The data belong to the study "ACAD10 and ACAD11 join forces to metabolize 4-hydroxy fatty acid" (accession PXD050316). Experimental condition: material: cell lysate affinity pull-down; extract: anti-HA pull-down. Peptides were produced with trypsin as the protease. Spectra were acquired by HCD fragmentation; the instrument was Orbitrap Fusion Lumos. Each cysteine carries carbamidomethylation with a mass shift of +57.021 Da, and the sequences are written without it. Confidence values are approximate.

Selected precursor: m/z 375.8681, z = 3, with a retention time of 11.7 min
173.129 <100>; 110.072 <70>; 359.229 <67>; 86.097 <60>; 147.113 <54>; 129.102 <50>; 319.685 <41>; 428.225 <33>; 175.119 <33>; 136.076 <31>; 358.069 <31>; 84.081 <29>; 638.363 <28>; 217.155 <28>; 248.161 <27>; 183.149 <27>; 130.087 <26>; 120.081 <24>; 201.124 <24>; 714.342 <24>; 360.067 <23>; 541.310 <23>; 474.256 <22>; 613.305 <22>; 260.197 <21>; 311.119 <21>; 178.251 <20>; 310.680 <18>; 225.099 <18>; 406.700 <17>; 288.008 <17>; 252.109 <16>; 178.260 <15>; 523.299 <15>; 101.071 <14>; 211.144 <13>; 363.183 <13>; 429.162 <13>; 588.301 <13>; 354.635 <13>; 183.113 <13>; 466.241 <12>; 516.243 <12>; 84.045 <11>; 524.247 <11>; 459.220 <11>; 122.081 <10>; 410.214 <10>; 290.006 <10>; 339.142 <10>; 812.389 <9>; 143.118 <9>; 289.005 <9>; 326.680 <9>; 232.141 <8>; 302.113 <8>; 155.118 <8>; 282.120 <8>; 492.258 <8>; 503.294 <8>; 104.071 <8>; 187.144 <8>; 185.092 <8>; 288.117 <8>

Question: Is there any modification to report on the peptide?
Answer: No modification to report.

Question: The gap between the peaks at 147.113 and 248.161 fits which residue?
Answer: The two peaks differ by 101.048; this matches threonine (T), residue mass 101.048.

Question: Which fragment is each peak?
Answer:
y1 +K	147.11
y2 +T	248.16
y4 +PE	474.26
y5 +N	588.30
y6^2 +H	363.18
y7 +S	812.39
y7^2	406.70
b2 +TV	201.12
y1-H2O	129.10
y1-NH3	130.09
b2-H2O	183.11
a2	173.13
internal SHN	339.14
imm. E-H2O	84.05
imm. K-NH3	84.08
imm. L/I	86.10
imm. H	110.07

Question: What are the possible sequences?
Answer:
#1 TVISHNPETK (confident, 99%)

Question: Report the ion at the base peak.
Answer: m/z: 173.129 | Ion: a2 | Description: the first 2 residues (TV), charge 1+, minus CO